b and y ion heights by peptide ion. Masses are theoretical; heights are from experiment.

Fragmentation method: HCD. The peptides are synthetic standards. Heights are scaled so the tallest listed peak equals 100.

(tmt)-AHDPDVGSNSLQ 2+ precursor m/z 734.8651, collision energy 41
m/z 147.076 I 25 (y1)
m/z 260.160 I 5 (y2)
m/z 301.207 I 11 (b1)
m/z 347.193 I 1 (y3)
m/z 432.724 I 9 (b6^2+)
m/z 438.266 I 22 (b2)
m/z 461.235 I 18 (y4)
m/z 504.751 I 3 (b8^2+)
m/z 553.293 I 100 (b3)
m/z 561.773 I 3 (b9^2+)
m/z 765.373 I 53 (b5)
m/z 864.441 I 10 (b6)
m/z 921.463 I 10 (b7)
m/z 1008.495 I 3 (b8)
m/z 1122.538 I 3 (b9)

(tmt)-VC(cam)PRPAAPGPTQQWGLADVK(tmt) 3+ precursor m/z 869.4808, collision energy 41
m/z 329.239 I 29 (b1)
m/z 371.715 I 6 (b4^2+)
m/z 376.276 I 70 (y1)
m/z 455.760 I 3 (b6^2+)
m/z 475.344 I 100 (y2)
m/z 489.269 I 31 (b2)
m/z 491.279 I 7 (b7^2+)
m/z 539.805 I 5 (b8^2+)
m/z 568.316 I 12 (b9^2+)
m/z 590.371 I 29 (y3)
m/z 616.842 I 5 (b10^2+)
m/z 661.408 I 29 (y4)
m/z 667.366 I 10 (b11^2+)
m/z 731.395 I 22 (b12^2+)
m/z 742.423 I 7 (b4)
m/z 774.492 I 9 (y5)
m/z 795.425 I 21 (b13^2+)
m/z 813.446 I 2 (y13^2+)
m/z 831.514 I 32 (y6)
m/z 888.464 I 3 (b14^2+)
m/z 910.513 I 5 (b6)
m/z 916.975 I 6 (b15^2+)
m/z 973.517 I 2 (b16^2+)
m/z 981.550 I 9 (b7)
m/z 1017.593 I 12 (y7)
m/z 1066.549 I 3 (b18^2+)
m/z 1078.603 I 2 (b8)
m/z 1135.624 I 8 (b9)
m/z 1145.652 I 1 (y8)
m/z 1333.725 I 2 (b11)
m/z 1461.783 I 2 (b12)
m/z 1589.842 I 1 (b13)

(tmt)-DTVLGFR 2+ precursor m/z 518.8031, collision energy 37
m/z 175.119 I 93 (y1)
m/z 322.187 I 6 (y2)
m/z 345.197 I 45 (b1)
m/z 379.209 I 13 (y3)
m/z 446.245 I 50 (b2)
m/z 492.293 I 16 (y4)
m/z 545.313 I 99 (b3)
m/z 591.361 I 12 (y5)
m/z 658.397 I 55 (b4)
m/z 692.409 I 97 (y6)
m/z 715.419 I 100 (b5)
m/z 862.487 I 21 (b6)

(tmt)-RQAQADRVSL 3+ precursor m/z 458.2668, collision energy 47
m/z 132.102 I 25 (y1)
m/z 193.639 I 20 (b1^2+)
m/z 219.134 I 19 (y2)
m/z 257.669 I 9 (b2^2+)
m/z 293.187 I 8 (b3^2+)
m/z 357.216 I 36 (b4^2+)
m/z 386.271 I 50 (b1)
m/z 392.735 I 12 (b5^2+)
m/z 430.235 I 2 (y8^2+)
m/z 450.248 I 100 (b6^2+)
m/z 474.303 I 20 (y4)
m/z 514.330 I 1 (b2)
m/z 528.299 I 2 (b7^2+)
m/z 585.367 I 11 (b3)
m/z 589.330 I 7 (y5)
m/z 660.367 I 16 (y6)
m/z 713.426 I 3 (b4)
m/z 788.426 I 5 (y7)
m/z 859.463 I 5 (y8)
m/z 899.490 I 9 (b6)
m/z 987.522 I 2 (y9)

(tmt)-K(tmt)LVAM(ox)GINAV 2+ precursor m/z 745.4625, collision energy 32
m/z 118.086 I 1 (y1)
m/z 189.123 I 5 (y2)
m/z 303.166 I 6 (y3)
m/z 509.330 I 13 (b5^2+)
m/z 537.841 I 44 (b6^2+)
m/z 587.428 I 8 (b1)
m/z 594.383 I 50 (b7^2+)
m/z 651.404 I 100 (b8^2+)
m/z 686.923 I 57 (b9^2+)
m/z 691.344 I 1 (y7)
m/z 700.512 I 6 (b2)
m/z 799.581 I 10 (b3)
m/z 870.618 I 8 (b4)
m/z 1017.653 I 3 (b5)
m/z 1074.675 I 4 (b6)
m/z 1187.759 I 5 (b7)

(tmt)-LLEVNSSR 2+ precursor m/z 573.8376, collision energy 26
m/z 175.119 I 65 (y1)
m/z 262.151 I 6 (y2)
m/z 343.254 I 72 (b1)
m/z 349.183 I 8 (y3)
m/z 456.338 I 32 (b2)
m/z 463.226 I 9 (y4)
m/z 562.294 I 74 (y5)
m/z 585.381 I 100 (b3)
m/z 684.449 I 41 (b4)
m/z 691.337 I 32 (y6)
m/z 798.492 I 43 (b5)
m/z 804.421 I 93 (y7)
m/z 885.524 I 31 (b6)
m/z 972.556 I 44 (b7)

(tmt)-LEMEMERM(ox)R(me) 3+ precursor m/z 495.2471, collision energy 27
m/z 189.135 I 28 (y1)
m/z 246.639 I 37 (y3^2+)
m/z 336.170 I 8 (y2)
m/z 343.254 I 8 (b1)
m/z 376.681 I 100 (y5^2+)
m/z 472.297 I 76 (b2)
m/z 506.722 I 49 (y7^2+)
m/z 571.244 I 5 (y8^2+)
m/z 574.786 I 24 (b7^2+)
m/z 603.337 I 34 (b3)
m/z 648.303 I 34 (b8^2+)
m/z 732.380 I 82 (b4)
m/z 863.420 I 10 (b5)
m/z 992.463 I 10 (b6)

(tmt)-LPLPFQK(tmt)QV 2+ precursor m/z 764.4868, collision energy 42
m/z 343.254 I 100 (b1)
m/z 440.307 I 23 (b2)
m/z 488.295 I 10 (y6^2+)
m/z 553.391 I 28 (b3)
m/z 603.403 I 26 (y3)
m/z 641.918 I 4 (b7^2+)
m/z 731.461 I 28 (y4)
m/z 797.512 I 4 (b5)
m/z 878.530 I 8 (y5)
m/z 975.582 I 69 (y6)
m/z 1088.667 I 7 (y7)
m/z 1185.719 I 32 (y8)